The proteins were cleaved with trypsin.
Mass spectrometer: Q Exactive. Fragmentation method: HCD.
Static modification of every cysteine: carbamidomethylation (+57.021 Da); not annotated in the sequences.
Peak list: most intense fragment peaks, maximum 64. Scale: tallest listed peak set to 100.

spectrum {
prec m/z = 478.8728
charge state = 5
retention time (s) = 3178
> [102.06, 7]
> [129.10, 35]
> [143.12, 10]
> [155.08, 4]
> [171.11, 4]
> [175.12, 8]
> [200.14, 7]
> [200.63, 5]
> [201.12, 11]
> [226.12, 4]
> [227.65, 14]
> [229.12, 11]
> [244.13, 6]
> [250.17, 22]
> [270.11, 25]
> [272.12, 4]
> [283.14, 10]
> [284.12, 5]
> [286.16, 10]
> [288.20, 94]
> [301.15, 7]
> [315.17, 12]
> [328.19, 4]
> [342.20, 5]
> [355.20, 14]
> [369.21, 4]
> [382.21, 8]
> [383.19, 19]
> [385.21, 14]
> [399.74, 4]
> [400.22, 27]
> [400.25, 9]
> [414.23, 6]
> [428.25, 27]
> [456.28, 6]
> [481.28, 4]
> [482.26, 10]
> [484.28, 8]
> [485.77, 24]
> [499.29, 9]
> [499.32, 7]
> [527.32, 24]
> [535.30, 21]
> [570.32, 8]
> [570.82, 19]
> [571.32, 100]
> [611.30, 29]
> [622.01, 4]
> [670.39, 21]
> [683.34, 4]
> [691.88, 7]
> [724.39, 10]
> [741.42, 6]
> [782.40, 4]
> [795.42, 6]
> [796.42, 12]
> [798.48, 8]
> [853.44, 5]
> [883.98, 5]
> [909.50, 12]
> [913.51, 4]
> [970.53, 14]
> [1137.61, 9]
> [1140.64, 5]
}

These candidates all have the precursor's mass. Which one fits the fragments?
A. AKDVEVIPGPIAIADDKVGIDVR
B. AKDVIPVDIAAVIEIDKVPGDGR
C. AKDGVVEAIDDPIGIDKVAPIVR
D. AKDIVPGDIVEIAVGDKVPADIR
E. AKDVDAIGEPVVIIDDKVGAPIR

D (AKDIVPGDIVEIAVGDKVPADIR). Matching the b and y ions to the spectrum gives 6 for A, 8 for B, 4 for C, 24 for D and 8 for E.

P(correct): 0.99
Assignments:
  102.06 imm(E)
  143.12 int(AV-CO)
  155.08 int(PG)
  171.11 int(AV)
  175.12 y1
  200.14 b2
  201.12 int(DI-CO)
  229.12 int(DI)
  244.13 int(KD)
  270.11 int(PGD)
  272.12 int(VGD)
  284.12 int(PAD)
  286.16 y5(2+)
  288.20 y2
  301.15 int(GDK)
  315.17 b3
  328.19 int(DIV)
  342.20 int(IVE)
  383.19 int(PGDI)
  385.21 int(GDIV)
  399.74 y7(2+)
  400.22 int(VGDK)
  400.25 a4
  428.25 b4
  456.28 int(KDIV)
  482.26 int(PGDIV)
  485.77 y9(2+)
  499.32 a5
  527.32 b5
  535.30 y10(2+)
  570.82 y11(2+)
  571.32 y5
  611.30 int(PGDIVE)
  622.01 y18(3+)
  670.39 y6
  691.88 y13(2+)
  741.42 y14(2+)
  796.42 b8
  798.48 y7
  883.98 y17(2+)
  909.50 b9
  913.51 y8
  970.53 y9
  1137.61 b11
  1140.64 y11